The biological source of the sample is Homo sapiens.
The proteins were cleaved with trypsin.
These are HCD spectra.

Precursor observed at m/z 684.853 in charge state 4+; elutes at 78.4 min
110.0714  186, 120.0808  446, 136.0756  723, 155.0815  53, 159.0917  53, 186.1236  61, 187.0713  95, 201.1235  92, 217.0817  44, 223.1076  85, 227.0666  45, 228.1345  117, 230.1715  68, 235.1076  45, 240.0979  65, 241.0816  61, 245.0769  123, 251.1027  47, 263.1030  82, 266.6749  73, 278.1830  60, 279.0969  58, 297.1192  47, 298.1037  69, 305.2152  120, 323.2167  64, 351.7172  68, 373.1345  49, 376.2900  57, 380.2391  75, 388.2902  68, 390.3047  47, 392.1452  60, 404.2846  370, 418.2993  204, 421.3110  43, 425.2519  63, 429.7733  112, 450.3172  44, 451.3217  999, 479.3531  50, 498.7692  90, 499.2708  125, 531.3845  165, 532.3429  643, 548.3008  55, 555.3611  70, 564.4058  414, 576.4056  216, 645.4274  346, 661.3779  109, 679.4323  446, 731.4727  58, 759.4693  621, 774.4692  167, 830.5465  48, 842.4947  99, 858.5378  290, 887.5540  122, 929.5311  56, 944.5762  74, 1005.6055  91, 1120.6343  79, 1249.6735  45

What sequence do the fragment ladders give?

The precursor m/z of 684.853 at charge 4+ translates to a neutral mass of 2735.383 Da.

y series, reading in from the C-terminus, initial value water plus a proton (19.018):
y1 451.3217: +432.3039 = K(+304.21)
y2 564.4058: +113.0841 = L/I
y3 679.4323: +115.0265 = D
y4 842.4947: +163.0624 = Y
y5 929.5311: +87.0364 = S
How far from the last y ion to MH+? 1806.86 = a stretch that the mass alone does not identify

b series from the N-terminal end, starting value H+ (1.007):
b1 404.2846: +403.2773 = V with the terminal +304.21
b2 532.3429: +128.0583 = Q
b3 645.4274: +113.0845 = L/I
b4 759.4693: +114.0419 = N
b5 858.5378: +99.0685 = V
b6 1005.6055: +147.0677 = F
b7 1120.6343: +115.0288 = D
b8 1249.6735: +129.0392 = E

Between the cleavages of b 1249.6735 and y 929.5311, by the precursor mass: 558.19 = a stretch that the mass alone does not identify

These steps get as far as (tmtpro)-VQLNVFDE<gap 558.19>SYDLK(tmtpro), leaving the gaps open. L stands for leucine or isoleucine, which have the same mass.

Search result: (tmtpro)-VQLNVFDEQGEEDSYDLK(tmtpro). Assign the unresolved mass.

- QGEED: calculated 558.192, observed 558.19
Calculated mass 2735.379 Da; observed 2735.383 Da.

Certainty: confident
Peaks accounted for:
| m/z | ion |
|---|---|
| 120.0808 | immonium F |
| 136.0756 | immonium Y |
| 187.0713 | int(GE) |
| 217.0817 | int(DE-CO) |
| 223.1076 | int(SY-CO) |
| 227.0666 | int(DE-H2O) |
| 228.1345 | int(LN) |
| 235.1076 | int(FD-CO) |
| 245.0769 | int(DE) |
| 251.1027 | int(SY) |
| 263.1030 | int(FD) |
| 279.0969 | int(YD) |
| 305.2152 | whole tag |
| 373.1345 | int(DEQ) |
| 376.2900 | a1 |
| 392.1452 | int(FDE) |
| 404.2846 | b1 |
| 451.3217 | y1 |
| 532.3429 | b2 |
| 564.4058 | y2 |
| 645.4274 | b3 |
| 679.4323 | y3 |
| 731.4727 | a4 |
| 759.4693 | b4 |
| 830.5465 | a5 |
| 842.4947 | y4 |
| 858.5378 | b5 |
| 929.5311 | y5 |
| 1005.6055 | b6 |
| 1120.6343 | b7 |
| 1249.6735 | b8 |